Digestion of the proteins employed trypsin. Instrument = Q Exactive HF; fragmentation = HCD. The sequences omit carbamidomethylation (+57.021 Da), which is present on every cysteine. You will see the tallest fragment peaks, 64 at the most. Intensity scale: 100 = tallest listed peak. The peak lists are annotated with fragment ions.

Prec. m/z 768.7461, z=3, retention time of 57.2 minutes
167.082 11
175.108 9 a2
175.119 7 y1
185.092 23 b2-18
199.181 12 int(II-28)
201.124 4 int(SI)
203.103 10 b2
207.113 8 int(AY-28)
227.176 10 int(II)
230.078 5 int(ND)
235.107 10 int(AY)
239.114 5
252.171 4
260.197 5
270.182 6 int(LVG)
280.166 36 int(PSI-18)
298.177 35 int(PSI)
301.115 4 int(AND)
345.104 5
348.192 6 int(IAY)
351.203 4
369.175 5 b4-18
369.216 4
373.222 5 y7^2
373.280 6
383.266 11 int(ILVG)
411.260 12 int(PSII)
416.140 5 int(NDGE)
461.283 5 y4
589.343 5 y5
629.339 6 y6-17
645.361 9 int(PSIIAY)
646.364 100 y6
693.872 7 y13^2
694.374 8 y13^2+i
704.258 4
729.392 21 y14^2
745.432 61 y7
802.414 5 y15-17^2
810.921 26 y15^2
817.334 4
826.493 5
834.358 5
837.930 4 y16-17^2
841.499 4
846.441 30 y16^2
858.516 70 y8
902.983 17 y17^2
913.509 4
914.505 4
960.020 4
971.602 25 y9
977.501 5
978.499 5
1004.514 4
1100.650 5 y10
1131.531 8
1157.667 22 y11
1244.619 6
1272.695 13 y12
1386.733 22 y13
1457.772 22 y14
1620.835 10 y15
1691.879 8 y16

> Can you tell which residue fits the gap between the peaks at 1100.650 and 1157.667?
Delta = 57.017; match: glycine (G) (residue mass 57.021).

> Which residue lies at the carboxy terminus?
R, that is, arginine.

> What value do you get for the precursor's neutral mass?
In daltons, 2303.216, from (m/z − 1.00728) × 3.

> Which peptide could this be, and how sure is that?
1. TTPSIIAYANDGEILVGQSAKR [very strong]

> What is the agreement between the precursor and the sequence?
The mass error is +1.9 ppm, as the calculated m/z is 768.7447.